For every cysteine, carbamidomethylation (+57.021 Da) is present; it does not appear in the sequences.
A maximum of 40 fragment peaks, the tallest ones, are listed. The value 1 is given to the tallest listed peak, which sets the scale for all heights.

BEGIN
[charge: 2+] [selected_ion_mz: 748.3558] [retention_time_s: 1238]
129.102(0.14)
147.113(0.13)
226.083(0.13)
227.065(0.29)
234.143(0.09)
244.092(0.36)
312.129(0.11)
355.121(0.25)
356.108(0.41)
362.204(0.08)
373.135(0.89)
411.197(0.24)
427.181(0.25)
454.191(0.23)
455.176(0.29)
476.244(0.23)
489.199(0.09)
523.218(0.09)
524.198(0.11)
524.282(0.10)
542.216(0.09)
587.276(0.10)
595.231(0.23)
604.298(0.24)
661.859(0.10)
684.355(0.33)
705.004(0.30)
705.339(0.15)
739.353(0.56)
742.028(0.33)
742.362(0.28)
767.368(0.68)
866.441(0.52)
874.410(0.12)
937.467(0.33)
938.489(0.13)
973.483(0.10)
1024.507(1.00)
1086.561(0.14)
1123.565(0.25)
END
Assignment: QDEVSAVYQNQSK (0.99)
Modifications: none; Molecular formula: C62H98N18O25; Theoretical neutral mass: 1494.6951 Da; Intensity explained: 71%; Bond coverage: 11 of 12; Protein match: Alpha-1,4 glucan phosphorylase (PSYICH_LOCUS817, A0A9P0CIF6); Organism: Psylliodes chrysocephalus; Observed mass: 1494.697 Da; Order not shown by the fragments: Q1-D2
Fragment matches: y1 147.113, y2 234.143, y3 362.204, y4 476.244, y5 604.298, y6 767.368, y7 866.441, y8 937.467, y9 1024.507, y10 1123.565, b2 244.092, b3 373.135, y1-H2O 129.102, y5-NH3 587.276, b2-H2O 226.083, b2-NH3 227.065, b3-H2O 355.121, b3-NH3 356.108, b4-H2O 454.191, b4-NH3 455.176, b5-NH3 542.216, b8-H2O 874.410, p-H2O(2+) 739.353

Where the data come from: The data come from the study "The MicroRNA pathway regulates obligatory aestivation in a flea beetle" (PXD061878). The sample is from Psylliodes chrysocephalus. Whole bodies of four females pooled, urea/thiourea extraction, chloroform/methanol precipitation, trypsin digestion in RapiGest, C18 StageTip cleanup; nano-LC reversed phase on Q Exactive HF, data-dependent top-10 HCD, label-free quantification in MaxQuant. The sample: material: whole body, adult females (pool of 4). Peptides were generated by digestion with trypsin. Frag. method: HCD.